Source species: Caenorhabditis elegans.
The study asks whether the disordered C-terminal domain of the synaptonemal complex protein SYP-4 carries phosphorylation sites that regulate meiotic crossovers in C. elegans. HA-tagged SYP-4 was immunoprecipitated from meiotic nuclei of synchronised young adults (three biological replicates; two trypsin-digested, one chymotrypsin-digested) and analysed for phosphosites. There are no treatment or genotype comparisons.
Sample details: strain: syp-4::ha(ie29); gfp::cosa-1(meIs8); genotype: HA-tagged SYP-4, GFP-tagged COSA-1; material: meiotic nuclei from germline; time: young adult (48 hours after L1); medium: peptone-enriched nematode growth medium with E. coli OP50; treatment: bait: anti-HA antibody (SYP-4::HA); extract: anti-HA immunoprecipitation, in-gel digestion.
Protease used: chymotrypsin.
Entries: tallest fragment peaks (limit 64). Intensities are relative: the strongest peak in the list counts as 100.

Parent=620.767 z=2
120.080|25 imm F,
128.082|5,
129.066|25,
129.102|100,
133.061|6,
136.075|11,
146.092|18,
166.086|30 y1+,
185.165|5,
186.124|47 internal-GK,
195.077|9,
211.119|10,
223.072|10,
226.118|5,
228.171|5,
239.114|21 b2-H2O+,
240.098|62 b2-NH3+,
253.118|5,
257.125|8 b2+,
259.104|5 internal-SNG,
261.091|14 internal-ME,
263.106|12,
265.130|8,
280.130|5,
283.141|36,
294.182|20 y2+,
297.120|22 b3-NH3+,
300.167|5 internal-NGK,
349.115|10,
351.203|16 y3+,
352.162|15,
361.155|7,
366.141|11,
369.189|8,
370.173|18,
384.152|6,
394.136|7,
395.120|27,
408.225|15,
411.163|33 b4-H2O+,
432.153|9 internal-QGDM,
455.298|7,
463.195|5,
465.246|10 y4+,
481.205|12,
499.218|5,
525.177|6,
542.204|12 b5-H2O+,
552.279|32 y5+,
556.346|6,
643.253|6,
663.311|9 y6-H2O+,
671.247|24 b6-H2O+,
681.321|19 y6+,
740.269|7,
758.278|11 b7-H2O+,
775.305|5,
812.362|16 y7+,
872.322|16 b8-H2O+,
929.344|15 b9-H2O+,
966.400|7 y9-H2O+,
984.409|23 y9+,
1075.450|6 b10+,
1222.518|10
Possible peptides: {"QQGDMESNGKF": "99%"}
Chemical formula: C50H77N15O20S
Theoretical neutral mass: 1239.5190 Da
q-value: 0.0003
From protein: Glucose-6-phosphate isomerase (gpi-1, Q7K707)
Measured neutral mass: 1239.519 Da